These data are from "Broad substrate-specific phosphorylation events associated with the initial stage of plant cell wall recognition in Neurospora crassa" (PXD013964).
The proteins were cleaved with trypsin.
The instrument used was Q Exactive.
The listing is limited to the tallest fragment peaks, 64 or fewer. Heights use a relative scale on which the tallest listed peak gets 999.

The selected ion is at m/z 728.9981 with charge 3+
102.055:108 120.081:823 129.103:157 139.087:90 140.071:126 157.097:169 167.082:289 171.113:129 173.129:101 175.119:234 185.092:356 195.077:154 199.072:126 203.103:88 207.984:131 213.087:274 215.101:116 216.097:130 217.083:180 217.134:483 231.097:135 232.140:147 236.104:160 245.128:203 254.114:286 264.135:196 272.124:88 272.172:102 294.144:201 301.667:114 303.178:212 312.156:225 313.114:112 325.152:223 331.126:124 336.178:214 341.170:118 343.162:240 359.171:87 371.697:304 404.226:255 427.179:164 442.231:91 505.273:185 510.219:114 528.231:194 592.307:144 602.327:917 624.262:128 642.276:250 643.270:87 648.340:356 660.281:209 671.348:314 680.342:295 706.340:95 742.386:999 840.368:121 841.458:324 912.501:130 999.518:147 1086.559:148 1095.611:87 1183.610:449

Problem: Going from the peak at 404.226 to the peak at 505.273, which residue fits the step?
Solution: gap=101.047; residue=threonine (T); residue mass=101.048

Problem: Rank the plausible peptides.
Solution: ETVDTNPFPSSAVAS(+79.97)PTTAGR [99%]

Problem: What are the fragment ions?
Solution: 175.12 (y1+), 232.14 (y2+), 303.18 (y3+), 404.23 (y4+), 505.27 (y5+), 602.33 (y6+), 301.67 (y6++), 840.37 (y8+), 231.10 (b2+), 660.28 (b6+), 671.35 (y7-H3PO4+), 336.18 (y7-H3PO4++), 742.39 (y8-H3PO4+), 371.70 (y8-H3PO4++), 841.46 (y9-H3PO4+), 999.52 (y11-H3PO4+), 1086.56 (y12-H3PO4+), 1183.61 (y13-H3PO4+), 592.31 (y13-H3PO4++), 213.09 (b2-H2O+), 312.16 (b3-H2O+), 427.18 (b4-H2O+), 528.23 (b5-H2O+), 642.28 (b6-H2O+), 102.06 (a1+), 203.10 (a2+), 157.10 (internal PS-CO), 167.08 (internal PS-H2O), 171.11 (internal AV), 185.09 (internal PS), 199.07 (internal DT-H2O), 215.10 (internal VD), 216.10 (internal TN), 217.08 (internal DT), 217.13 (internal PF-CO), 245.13 (internal PF), 254.11 (internal PSS-H2O), 272.12 (internal PSS), 313.11 (internal DTN-H2O), 331.13 (internal DTN), 343.16 (internal PSSA), 359.17 (internal NPF), 442.23 (internal PSSAV), 120.08 (immonium F)

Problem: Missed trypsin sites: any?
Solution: Count: 0.

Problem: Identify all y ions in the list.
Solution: y1, y2, y3, y4, y5, y6 and y8.

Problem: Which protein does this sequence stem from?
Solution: GYF domain-containing protein (NCU09657, Q7S266), residues 251 to 271.

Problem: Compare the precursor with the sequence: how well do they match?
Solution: Calc. m/z 728.9985, error -0.5 ppm.